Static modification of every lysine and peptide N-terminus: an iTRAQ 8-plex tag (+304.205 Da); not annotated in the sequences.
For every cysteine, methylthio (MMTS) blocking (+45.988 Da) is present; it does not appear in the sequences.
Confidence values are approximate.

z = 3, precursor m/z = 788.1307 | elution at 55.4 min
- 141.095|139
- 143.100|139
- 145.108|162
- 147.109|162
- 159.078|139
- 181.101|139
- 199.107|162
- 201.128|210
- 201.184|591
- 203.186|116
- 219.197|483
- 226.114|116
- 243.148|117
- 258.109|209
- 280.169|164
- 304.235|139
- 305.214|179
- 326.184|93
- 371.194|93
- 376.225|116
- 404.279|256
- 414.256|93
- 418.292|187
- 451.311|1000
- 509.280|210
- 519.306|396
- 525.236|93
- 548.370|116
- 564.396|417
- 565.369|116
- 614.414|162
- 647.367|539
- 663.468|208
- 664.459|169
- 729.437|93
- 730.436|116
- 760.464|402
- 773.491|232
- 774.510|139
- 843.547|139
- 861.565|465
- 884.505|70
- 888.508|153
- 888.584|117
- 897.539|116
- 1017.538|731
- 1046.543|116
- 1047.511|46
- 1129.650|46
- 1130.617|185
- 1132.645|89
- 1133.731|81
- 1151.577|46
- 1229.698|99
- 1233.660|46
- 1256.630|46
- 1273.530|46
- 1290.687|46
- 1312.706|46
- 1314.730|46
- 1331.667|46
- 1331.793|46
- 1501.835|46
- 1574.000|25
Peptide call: VDQIQEIVTGNPTVIK, 0.99
Error: -1.1 ppm; Source protein: Ras GTPase-activating-like protein IQGAP1 (IQGAP1, P46940); Protein's organism: Homo sapiens; Precursor neutral mass: 2361.370 Da
Peak labels:
| m/z | ion |
|---|---|
| 199.11 | PT internal |
| 258.11 | QE internal |
| 404.28 | b1 |
| 451.31 | y1 |
| 519.31 | b2 |
| 564.40 | y2 |
| 647.37 | b3 |
| 663.47 | y3 |
| 729.44 | y11-NH3++ |
| 760.46 | b4 |
| 843.55 | y5-H2O |
| 861.57 | y5 |
| 888.51 | b5 |
| 1017.54 | b6 |
| 1130.62 | b7 |
| 1229.70 | b8 |
| 1501.84 | b11 |

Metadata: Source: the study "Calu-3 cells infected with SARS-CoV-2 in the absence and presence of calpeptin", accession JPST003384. The sample was taken from Homo sapiens. Experimental condition: strain: Calu-3; material: cells. Cleavage enzyme: trypsin. Data acquired on TripleTOF 5600.